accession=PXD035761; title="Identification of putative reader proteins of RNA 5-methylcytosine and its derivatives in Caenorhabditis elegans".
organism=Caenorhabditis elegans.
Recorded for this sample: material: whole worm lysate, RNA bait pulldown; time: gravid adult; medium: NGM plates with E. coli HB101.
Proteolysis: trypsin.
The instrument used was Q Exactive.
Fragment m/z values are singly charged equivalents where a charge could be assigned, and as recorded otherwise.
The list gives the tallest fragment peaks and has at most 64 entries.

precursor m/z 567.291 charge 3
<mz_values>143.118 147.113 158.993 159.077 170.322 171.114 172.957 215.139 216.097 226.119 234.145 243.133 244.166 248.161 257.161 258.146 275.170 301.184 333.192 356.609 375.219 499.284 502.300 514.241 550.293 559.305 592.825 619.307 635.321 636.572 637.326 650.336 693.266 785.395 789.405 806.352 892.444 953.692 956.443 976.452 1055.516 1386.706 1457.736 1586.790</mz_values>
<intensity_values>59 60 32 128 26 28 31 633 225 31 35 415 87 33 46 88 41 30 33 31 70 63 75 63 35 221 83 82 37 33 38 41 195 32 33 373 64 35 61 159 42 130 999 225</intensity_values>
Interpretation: LEASDISRNPDVQQK
Conf.: 99%
Close rivals: none
Mods: none
Calculated mass: 1698.8537 Da
Intensity explained: 56%
Bond coverage: 8 of 14
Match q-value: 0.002
Protein match: Nuclear anchorage protein 1 (anc-1, Q9N4M4)
Location: 1681-1695
Protein's organism: Caenorhabditis elegans
Order not fixed by the main ion series: I6-D11, V12-Q13
Peaks accounted for:
| m/z | ion |
|---|---|
| 147.113 | y1 |
| 275.170 | y2 |
| 502.300 | y4 |
| 592.825 | y10^2 |
| 650.336 | y11^2 |
| 1386.706 | y12 |
| 1457.736 | y13 |
| 1586.790 | y14 |
| 243.133 | b2 |
| 257.161 | y2-18 |
| 258.146 | y2-17 |
| 215.139 | a2 |
| 159.077 | int(AS) |